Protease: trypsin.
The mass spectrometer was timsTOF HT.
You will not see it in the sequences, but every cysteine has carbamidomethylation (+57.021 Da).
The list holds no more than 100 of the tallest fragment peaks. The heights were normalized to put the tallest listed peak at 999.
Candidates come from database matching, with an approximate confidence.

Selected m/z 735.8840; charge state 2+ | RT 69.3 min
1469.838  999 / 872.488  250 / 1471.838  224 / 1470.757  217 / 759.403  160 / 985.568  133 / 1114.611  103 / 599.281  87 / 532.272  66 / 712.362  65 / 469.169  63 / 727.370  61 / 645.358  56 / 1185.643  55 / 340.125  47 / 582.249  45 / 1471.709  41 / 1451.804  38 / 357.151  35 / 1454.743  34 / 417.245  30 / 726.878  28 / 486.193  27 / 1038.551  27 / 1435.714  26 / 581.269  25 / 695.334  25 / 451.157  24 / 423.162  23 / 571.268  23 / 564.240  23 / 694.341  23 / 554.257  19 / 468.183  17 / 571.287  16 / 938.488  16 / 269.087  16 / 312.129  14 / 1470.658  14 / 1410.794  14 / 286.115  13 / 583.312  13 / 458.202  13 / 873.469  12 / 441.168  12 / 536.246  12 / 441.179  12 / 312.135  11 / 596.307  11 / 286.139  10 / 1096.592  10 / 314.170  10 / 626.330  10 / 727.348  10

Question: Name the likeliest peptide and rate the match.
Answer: GGGNAEILNLDEIR (confidence 99%)

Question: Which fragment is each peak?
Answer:
872.488: y7
1470.757: prec
759.403: y6
985.568: y8
1114.611: y9
599.281: b7
532.272: y4
712.362: b8
469.169: b6-NH3
727.370: prec-NH3++
645.358: y5
1185.643: y10
340.125: b5-NH3
582.249: b7-NH3
357.151: b5
417.245: y3
726.878: prec-H2O++
486.193: b6
581.269: b7-H2O
695.334: b8-NH3
468.183: b6-H2O
571.287: a7
269.087: b4-NH3
286.115: b4
458.202: a6
1096.592: y9-H2O
314.170: int(AEI)

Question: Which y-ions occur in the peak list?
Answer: y3, y4, y5, y6, y7, y8, y9 and y10.